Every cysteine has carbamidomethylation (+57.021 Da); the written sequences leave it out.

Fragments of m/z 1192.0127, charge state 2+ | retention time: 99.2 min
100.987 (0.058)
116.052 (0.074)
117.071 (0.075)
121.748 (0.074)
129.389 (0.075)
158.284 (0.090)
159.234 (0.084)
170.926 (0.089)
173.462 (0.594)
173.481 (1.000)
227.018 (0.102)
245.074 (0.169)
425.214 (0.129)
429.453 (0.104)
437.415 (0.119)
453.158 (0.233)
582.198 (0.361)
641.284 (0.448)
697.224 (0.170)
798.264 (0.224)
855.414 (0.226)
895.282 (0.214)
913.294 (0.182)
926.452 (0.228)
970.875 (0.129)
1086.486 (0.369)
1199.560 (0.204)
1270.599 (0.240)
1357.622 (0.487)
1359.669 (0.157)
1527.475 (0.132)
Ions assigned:
* 1357.622 = y12
* 641.284 = y5
* 1086.486 = y9
* 582.198 = b5
* 1270.599 = y11
* 453.158 = b4
* 926.452 = y8
* 855.414 = y7
* 798.264 = b7
* 895.282 = b8-H2O
* 1199.560 = y10
* 913.294 = b8
* 697.224 = b6
* 245.074 = int ED
* 425.214 = y3
Peptide: (pyro)-QPEDEDTDISALCATLSEYSR
Match confidence: confident, 99%
Error: -2.5 ppm
Backbone bonds with an ion: 13 of 20
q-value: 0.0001
Neutral mass: 2382.011 Da

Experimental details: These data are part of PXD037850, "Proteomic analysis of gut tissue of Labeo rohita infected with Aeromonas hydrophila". Source organism: Labeo rohita. Sample details: material: intestine tissue; treatment: vehicle (PBS injection); time: 48 hours post infection. Proteolytic enzyme: trypsin. For these measurements the instrument was Orbitrap Fusion and fragmentation was done by HCD.